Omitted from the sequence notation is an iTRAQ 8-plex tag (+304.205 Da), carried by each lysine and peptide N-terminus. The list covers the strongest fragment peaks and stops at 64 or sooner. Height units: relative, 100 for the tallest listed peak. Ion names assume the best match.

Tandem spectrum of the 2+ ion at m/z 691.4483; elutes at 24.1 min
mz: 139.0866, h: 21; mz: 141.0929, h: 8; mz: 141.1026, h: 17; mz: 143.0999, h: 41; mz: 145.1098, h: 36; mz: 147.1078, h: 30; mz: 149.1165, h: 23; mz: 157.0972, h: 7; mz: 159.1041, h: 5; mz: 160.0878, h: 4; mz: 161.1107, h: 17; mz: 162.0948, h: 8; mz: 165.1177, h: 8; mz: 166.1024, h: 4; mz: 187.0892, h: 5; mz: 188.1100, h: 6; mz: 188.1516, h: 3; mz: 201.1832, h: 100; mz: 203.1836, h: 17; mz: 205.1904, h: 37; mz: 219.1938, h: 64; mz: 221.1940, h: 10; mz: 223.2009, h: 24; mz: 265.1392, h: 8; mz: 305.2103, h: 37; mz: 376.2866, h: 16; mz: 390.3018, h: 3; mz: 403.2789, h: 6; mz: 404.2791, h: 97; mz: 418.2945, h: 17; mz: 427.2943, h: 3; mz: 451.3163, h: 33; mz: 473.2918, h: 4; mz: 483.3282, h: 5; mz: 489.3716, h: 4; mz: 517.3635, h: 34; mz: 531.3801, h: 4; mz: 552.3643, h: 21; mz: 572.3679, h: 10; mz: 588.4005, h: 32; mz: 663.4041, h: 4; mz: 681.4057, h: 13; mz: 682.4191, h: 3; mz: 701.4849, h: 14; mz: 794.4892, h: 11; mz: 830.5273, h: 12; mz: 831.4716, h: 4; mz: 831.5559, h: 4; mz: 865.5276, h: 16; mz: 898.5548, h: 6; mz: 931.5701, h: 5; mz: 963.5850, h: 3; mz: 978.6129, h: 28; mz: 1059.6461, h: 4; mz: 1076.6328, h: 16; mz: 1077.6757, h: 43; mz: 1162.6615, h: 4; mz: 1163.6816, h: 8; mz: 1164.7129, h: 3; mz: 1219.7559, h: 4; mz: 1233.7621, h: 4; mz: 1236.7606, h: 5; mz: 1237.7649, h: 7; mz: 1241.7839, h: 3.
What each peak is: y_1 451.3163 | y_2 552.3643 | y_3 681.4057 | y_4 794.4892 | y_5 865.5276 | y_6 978.6129 | b_1 404.2791 | b_2 517.3635 | b_3 588.4005 | b_4 701.4849 | b_5 830.5273 | b_6 931.5701 | a_1 376.2866 | a_2 489.3716 | intact tag 305.2103
Top candidate: VLALETK, more likely than not or VLAIETK, less likely
Leucine and isoleucine cannot be told apart here.
Measured neutral mass: 1380.882 Da

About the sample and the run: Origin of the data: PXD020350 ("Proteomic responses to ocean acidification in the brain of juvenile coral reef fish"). The material is from Acanthochromis polyacanthus. The sample: material: whole brain; time: juvenile, 5 weeks old; extract: protein, tryptic peptides, SCX fractionated; mixed channels: control and elevated CO2 (short-term, long-term, inter-generational) for sensitive and tolerant parental phenotypes. Proteins were subjected to digestion with trypsin. Spectra from Q Exactive HF.